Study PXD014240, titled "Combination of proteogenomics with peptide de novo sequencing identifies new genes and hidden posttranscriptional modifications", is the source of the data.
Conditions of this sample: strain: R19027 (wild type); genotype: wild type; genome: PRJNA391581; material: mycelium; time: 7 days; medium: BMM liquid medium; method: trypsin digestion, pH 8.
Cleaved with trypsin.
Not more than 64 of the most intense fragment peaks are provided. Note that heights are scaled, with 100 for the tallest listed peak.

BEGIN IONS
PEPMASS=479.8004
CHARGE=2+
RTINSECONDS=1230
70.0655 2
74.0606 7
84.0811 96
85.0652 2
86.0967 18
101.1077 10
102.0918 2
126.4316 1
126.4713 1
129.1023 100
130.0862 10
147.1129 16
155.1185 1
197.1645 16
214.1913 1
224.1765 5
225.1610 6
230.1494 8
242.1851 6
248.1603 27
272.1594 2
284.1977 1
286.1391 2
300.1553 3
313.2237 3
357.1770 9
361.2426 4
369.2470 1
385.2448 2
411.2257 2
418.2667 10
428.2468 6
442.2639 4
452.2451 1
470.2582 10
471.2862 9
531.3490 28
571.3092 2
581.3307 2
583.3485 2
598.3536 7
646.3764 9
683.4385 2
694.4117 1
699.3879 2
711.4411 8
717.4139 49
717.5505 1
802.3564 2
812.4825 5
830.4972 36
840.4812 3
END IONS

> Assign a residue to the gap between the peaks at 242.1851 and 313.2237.
Observed 71.0386, residue mass 71.0371, matched to alanine (A).

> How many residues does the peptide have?
Length: 9 residues.

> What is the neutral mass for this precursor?
It comes to 957.586 Da, via (m/z − 1.00728) × 2.

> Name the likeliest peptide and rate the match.
KLADIGITK
Estimated confidence: 99%

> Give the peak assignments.
74.0606  imm(T)
84.0811  imm(K-NH3)
86.0967  imm(L/I)
101.1077  a1
129.1023  y1-H2O
130.0862  y1-NH3
147.1129  y1
214.1913  a2
224.1765  b2-H2O
225.1610  b2-NH3
230.1494  y2-H2O
242.1851  b2
248.1603  y2
272.1594  int. GIT
284.1977  int. IGI
286.1391  int. DIG
300.1553  int. LAD
313.2237  b3
357.1770  int. ADIG
361.2426  y3
385.2448  int. IGIT
411.2257  b4-NH3
418.2667  y4
428.2468  b4
471.2862  parent-NH3^2
531.3490  y5
581.3307  b6-NH3
598.3536  b6
646.3764  y6
694.4117  b7-NH3
711.4411  b7
717.4139  y7
812.4825  b8
830.4972  y8